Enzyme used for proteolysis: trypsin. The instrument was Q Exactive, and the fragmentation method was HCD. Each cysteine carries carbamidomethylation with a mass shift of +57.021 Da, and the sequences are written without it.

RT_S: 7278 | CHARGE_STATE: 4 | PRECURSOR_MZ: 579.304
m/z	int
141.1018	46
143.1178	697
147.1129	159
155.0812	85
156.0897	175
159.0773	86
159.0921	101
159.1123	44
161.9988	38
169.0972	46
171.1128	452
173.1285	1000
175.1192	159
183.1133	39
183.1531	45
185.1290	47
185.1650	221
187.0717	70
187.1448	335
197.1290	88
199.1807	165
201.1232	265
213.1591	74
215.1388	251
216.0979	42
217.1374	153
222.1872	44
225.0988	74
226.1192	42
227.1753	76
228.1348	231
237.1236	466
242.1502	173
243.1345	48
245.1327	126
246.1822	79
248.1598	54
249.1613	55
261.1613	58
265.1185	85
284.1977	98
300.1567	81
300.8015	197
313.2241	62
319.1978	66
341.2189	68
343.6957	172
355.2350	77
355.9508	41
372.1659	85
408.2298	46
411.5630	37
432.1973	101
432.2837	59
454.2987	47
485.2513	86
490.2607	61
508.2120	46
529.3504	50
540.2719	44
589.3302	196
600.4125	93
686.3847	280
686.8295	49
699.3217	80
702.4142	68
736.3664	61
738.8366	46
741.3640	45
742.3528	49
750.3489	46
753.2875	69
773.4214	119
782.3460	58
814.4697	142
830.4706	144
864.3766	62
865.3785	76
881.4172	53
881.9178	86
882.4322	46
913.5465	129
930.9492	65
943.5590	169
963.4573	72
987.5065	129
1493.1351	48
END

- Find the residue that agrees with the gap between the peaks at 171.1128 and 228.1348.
  The difference is 57.0220, which corresponds to glycine (G), residue mass 57.0215.

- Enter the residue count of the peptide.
  Residues: 20.

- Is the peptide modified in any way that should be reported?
  Negative.

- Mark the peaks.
  147.1129 [y1 +K] | 248.1598 [y2 +T] | 319.1978 [y3 +A] | 432.2837 [y4 +L] | 881.4172 [y14++] | 930.9492 [y15++ +V] | 987.5065 [y16++ +L] | 171.1128 [b2 +VA] | 228.1348 [b3 +G] | 341.2189 [b4 +L] | 454.2987 [b5 +L] | 943.5590 [b9] | 143.1178 [a2] | 313.2241 [a4] | 242.1502 [internal AGL] | 284.1977 [internal GLL] | 355.2350 [internal AGLL] | 159.0921 [W immonium] | 881.9178 [y14++ 13C]

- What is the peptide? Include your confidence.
  VAGLLVLNYSHDYNHWLATK (very high)

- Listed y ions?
  y1, y2, y3, y4, y14, y15 and y16.